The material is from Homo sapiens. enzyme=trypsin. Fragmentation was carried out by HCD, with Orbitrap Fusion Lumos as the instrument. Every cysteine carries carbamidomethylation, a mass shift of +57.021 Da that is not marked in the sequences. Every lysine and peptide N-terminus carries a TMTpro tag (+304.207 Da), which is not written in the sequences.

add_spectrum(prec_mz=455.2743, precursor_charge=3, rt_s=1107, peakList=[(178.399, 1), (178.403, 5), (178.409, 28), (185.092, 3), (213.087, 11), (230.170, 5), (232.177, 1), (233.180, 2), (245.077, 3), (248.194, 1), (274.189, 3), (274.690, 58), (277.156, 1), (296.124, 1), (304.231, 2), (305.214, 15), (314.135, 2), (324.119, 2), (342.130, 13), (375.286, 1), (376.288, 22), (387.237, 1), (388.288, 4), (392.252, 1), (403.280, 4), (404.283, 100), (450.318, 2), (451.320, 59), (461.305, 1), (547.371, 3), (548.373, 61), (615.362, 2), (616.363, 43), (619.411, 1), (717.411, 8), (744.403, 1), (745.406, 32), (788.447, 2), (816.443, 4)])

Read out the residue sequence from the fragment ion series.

The precursor at m/z 455.2743, charge 3+, has a neutral mass of 1362.801 Da.

For the y series, read from the C-terminus and start from water plus a proton (19.018):
y1 451.320: +432.302 = K(+304.21)
y2 548.373: +97.053 = P
y3 619.411: +71.038 = A
Remainder from the last y ion to MH+: 744.40 = a gap of unknown composition

The b series is read from the N-terminus and starts from a proton (1.007):
b1 404.283: +403.276 = V with the terminal +304.21
b3 616.363: +212.080 = tentatively D + P, order unknown
b4 745.406: +129.043 = E
b5 816.443: +71.037 = A
MH+ less water exceeds the last b ion by 529.35, corresponding to tentatively K(+304.21) + P, order unknown

Combined: V[212.080 Da]EAPK. These steps give only the mass of each gap.

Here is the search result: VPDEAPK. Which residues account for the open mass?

PD weighs 212.080, for the gap of 212.080.
Calculated mass 1362.800 Da; observed 1362.801 Da.

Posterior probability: 95%
Peak identities: 185.092 (internal-PD-CO), 213.087 (internal-PD), 245.077 (internal-DE), 274.690 (y2(2+)), 305.214 (cleaved tag), 324.119 (internal-PDE-H2O), 342.130 (internal-PDE), 376.288 (a1), 404.283 (b1), 451.320 (y1), 548.373 (y2), 616.363 (b3), 619.411 (y3), 717.411 (a4), 745.406 (b4), 788.447 (a5), 816.443 (b5)